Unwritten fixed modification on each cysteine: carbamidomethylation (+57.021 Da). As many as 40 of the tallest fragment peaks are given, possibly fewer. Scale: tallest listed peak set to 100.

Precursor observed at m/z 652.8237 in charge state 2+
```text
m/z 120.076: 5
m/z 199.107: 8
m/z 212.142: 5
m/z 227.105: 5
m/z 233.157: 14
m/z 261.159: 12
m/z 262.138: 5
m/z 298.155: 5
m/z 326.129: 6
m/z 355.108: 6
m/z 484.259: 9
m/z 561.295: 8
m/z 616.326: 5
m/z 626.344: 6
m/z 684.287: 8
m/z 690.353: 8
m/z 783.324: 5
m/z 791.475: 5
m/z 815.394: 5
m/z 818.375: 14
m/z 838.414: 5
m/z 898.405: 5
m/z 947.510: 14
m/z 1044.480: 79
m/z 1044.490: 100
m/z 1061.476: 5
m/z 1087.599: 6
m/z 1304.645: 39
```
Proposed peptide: FLPEEQAEVDK
Reliability: secure
Modified residues: none | Formula: C58H89N13O21 | Share of listed intensity explained: 31% | Cleavages seen: 5 of 10 | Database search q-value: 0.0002 | Source protein: MTOR-associated protein MEAK7 (Meak7, Q8K0P3) | Protein positions: 16-26 | Precursor neutral mass: 1303.633 Da
What each peak is: 262.14 [y2]; 561.30 [y5]; 818.38 [y7]; 1044.48 [y9]; 261.16 [b2]; 815.39 [b7]

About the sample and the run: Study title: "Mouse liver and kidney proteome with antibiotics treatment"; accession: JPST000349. The sample was taken from Mus musculus. Sample conditions: material: kidney. The sample was digested using trypsin. Acquisition was done on TripleTOF 5600.